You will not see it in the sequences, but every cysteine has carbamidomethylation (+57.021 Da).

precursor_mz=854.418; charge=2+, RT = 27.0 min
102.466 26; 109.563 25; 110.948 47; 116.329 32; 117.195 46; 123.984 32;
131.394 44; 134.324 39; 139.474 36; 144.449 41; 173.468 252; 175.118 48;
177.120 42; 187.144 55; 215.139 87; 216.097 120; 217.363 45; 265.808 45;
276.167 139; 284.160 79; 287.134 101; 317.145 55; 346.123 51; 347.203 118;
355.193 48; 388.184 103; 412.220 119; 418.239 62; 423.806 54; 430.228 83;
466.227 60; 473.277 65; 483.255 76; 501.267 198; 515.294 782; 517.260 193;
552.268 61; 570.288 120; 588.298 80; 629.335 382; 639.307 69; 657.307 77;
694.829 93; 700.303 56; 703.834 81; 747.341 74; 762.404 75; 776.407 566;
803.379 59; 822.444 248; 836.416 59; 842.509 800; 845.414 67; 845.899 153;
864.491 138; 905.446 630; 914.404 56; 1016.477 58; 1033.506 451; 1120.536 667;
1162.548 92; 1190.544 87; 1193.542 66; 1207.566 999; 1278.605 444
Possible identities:
1. LTSQASSQEFNPAATR (0.99)
Modified residues: none; Chemical formula: C71H114N22O27; Cleavages seen: 14 of 15; Source protein: Fungal protein (pdc1, B6K342); Species: Schizosaccharomyces japonicus; Precursor neutral mass: 1706.821 Da
Fragment matches:
ion	m/z
y1	175.118
a2	187.144
b2	215.139
internal SQ	216.097
y2	276.167
b3-H2O	284.160
internal SQA	287.134
internal TSQ	317.145
y3	347.203
internal TSQA	388.184
b4-H2O	412.220
y4	418.239
b4	430.228
b5-H2O	483.255
b5	501.267
y5	515.294
y9^2+	517.260
b6-H2O	570.288
b6	588.298
y6	629.335
y13-H2O^2+	694.829
y13^2+	703.834
y7	776.407
p-H2O^2+	845.414
p-NH3^2+	845.899
y8	905.446
y9-NH3	1016.477
y9	1033.506
y10	1120.536
y11-NH3	1190.544
b11	1193.542
y11	1207.566
y12	1278.605

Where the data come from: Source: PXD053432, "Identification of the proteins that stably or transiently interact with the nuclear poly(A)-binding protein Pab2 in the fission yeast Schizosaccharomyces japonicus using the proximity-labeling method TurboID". This one is from Schizosaccharomyces japonicus. The sample: material: vegetative cells; genotype: Pab2-TurboID fusion; treatment: bait: Pab2-TurboID proximity labeling; extract: streptavidin enrichment of biotinylated proteins. Digestion enzyme: trypsin. How were the spectra acquired? On Orbitrap Fusion, using HCD.